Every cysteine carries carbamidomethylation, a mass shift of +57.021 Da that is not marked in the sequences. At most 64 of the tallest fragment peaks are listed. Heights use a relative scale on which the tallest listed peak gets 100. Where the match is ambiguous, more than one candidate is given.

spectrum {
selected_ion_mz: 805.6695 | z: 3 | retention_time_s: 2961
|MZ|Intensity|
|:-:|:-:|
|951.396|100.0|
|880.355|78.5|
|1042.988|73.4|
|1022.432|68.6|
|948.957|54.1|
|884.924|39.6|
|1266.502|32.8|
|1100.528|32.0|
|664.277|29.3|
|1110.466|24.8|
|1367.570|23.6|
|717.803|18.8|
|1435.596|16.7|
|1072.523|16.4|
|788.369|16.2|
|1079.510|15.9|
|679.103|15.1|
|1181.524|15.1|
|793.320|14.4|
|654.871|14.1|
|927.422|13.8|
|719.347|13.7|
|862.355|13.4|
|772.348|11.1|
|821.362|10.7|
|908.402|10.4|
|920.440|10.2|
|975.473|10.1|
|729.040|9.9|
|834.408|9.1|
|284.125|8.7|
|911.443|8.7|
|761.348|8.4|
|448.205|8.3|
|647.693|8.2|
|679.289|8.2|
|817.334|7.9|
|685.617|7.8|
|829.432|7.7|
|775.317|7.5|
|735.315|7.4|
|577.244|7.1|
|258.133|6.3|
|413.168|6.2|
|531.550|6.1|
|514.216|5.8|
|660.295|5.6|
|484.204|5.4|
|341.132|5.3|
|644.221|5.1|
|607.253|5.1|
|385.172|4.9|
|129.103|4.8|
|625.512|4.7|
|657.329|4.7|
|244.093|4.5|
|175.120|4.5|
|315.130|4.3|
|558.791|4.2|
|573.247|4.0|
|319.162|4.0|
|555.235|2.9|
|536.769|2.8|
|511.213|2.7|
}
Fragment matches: y3 (319.162), y4 (448.205), y5 (577.244), y6 (664.277), y7 (793.320), y9 (951.396), y10 (1022.432), y12 (1266.502), y14 2+ (717.803), b9 (880.355), y1-H2O (129.103), y7-H2O (775.317), b9-H2O (862.355), internal PAD (284.125), internal TPAD (385.172), internal PADE (413.168), internal PADEA (484.204)
Proposed sequence: DSSSSESTVTPADEAASESEEGDK 0.90
Chemical formula: C93H147N25O50 | Protein: Dense granule protein 4 (GRA4, Q27002) | Protein positions: 242-265 | Protein's organism: Toxoplasma gondii | Neutral mass: 2413.987 Da | Order not fixed by the main ion series: D1-V9, P11-A12, D13-E14, A16-S17, G22-K24

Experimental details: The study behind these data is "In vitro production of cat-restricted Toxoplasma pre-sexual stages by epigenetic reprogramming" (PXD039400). The study's record names Homo sapiens and Toxoplasma gondii RH. Experimental condition: strain: RH AP2XII-1 mAID / AP2XI-2 mAID; material: infected human foreskin fibroblast cells; genotype: AP2XII-1 and AP2XI-2 conditional double knockdown (auxin-inducible degron); treatment: indole-3-acetic acid (AP2 depletion); time: 48 h; medium: DMEM with 10% fetal bovine serum. The digesting enzyme was trypsin. Spectrometer: Q Exactive HF.